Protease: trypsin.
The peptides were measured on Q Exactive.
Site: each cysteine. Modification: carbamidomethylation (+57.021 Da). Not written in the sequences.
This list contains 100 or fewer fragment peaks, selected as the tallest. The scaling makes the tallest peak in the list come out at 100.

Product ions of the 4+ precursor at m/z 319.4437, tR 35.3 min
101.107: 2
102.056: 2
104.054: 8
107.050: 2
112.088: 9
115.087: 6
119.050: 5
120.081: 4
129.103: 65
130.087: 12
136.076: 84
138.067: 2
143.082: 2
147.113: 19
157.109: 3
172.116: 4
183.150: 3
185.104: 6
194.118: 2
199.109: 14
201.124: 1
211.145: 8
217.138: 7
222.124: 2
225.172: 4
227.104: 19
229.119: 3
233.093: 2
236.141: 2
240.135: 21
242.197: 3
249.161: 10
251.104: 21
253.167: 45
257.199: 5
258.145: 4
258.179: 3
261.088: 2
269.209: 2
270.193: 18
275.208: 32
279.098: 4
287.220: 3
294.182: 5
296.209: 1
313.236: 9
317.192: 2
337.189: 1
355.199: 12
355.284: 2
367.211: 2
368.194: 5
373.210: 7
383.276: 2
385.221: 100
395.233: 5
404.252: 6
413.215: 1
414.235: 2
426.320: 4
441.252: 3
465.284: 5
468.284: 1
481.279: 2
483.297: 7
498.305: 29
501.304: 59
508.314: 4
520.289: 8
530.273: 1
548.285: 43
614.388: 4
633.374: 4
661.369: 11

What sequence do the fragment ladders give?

Charge 4+ and m/z 319.4437 put the neutral mass of the precursor at 1273.746 Da.

y series, C-terminal end first, starting from the mass of water plus a proton (19.018):
y1 147.113: +128.095 = K
y2 275.208: +128.095 = K
y3 404.252: +129.044 = E
y4 501.304: +97.052 = P
y5 614.388: +113.084 = L/I
From the final y ion to the full peptide (MH+): 660.36 = an unassigned stretch

Starting from a proton (1.007), the b series reads from the N-terminus:
b2 270.193: +269.186 = a gap (could be L/I + R, in either order)
b3 383.276: +113.083 = L/I
b4 498.305: +115.029 = D
b5 661.369: +163.064 = Y

These singly charged ions give only part of the sequence: <269.186>LDYLPEKK. L stands for leucine or isoleucine, which have the same mass.

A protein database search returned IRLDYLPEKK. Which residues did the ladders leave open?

- IR: calculated 269.185, observed 269.186
The whole peptide comes to 1273.739 Da, against 1273.746 measured.

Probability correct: 99%
Assigned peaks:
101.107  K immonium
102.056  E immonium
112.088  R-NH3 immonium
129.103  y1-H2O+
130.087  y1-NH3+
136.076  Y immonium
147.113  y1+
183.150  LP-CO internal
194.118  y3-NH3++
199.109  PE-CO internal
201.124  LD-CO internal
211.145  LP internal
227.104  PE internal
229.119  LD internal
240.135  EK-H2O internal
242.197  a2+
251.104  DY-CO internal
253.167  b2-NH3+
257.199  y2-H2O+
258.145  EK internal
258.179  y2-NH3+
270.193  b2+
275.208  y2+
279.098  DY internal
337.189  PEK-H2O internal
355.199  PEK internal
355.284  a3+
383.276  b3+
385.221  RLD internal
404.252  y3+
468.284  LPEK internal
481.279  b4-NH3+
483.297  y4-H2O+
498.305  b4+
501.304  y4+
548.285  RLDY internal
614.388  y5+
633.374  a5+
661.369  b5+